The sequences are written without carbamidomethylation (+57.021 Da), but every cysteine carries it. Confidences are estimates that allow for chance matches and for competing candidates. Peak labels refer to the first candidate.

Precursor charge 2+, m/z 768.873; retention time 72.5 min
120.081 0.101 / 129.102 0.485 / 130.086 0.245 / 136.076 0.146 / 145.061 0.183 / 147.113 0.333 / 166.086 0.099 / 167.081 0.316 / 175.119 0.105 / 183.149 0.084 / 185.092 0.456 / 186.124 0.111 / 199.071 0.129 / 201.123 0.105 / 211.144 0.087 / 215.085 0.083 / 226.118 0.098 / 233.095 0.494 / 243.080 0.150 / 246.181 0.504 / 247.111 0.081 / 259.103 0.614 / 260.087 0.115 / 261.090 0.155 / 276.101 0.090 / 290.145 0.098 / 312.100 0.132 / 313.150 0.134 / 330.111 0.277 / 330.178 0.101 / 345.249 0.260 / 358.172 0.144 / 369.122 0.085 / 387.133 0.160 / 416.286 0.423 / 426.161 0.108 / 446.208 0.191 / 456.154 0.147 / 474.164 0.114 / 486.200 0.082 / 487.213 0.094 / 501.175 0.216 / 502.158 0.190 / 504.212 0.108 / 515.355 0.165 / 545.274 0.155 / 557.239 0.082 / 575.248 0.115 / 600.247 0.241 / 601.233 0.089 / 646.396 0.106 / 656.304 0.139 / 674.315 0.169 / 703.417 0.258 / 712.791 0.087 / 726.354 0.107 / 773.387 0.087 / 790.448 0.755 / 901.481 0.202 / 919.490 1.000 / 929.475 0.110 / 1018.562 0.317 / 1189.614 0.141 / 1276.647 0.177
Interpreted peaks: 147.113 -> y1; 246.181 -> y2; 345.249 -> y3; 416.286 -> y4; 515.355 -> y5; 646.396 -> y6; 703.417 -> y7; 790.448 -> y8; 919.490 -> y9; 1018.562 -> y10; 1189.614 -> y12; 1276.647 -> y13; 261.090 -> b2; 129.102 -> y1-18; 130.086 -> y1-17; 901.481 -> y9-18; 243.080 -> b2-18; 330.111 -> b3-18; 387.133 -> b4-18; 501.175 -> b5-18; 502.158 -> b5-17; 600.247 -> b6-18; 601.233 -> b6-17; 233.095 -> a2; 145.061 -> internal SG; 259.103 -> internal SGN; 276.101 -> internal MSG; 358.172 -> internal SGNV
First choice: EMSGNVESGMVAVVK
Chance of being right: 99%
Alternatives: nothing close
Monoisotopic mass: 1535.7324 Da | Explained intensity: 65% | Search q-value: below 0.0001 | Neutral mass: 1535.731 Da

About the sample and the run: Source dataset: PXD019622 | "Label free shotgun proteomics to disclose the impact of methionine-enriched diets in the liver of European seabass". Source organism: Dicentrarchus labrax. Recorded for this sample: material: liver; time: 85 days of feeding. Peptides were generated by digestion with trypsin. Instrument | Q Exactive.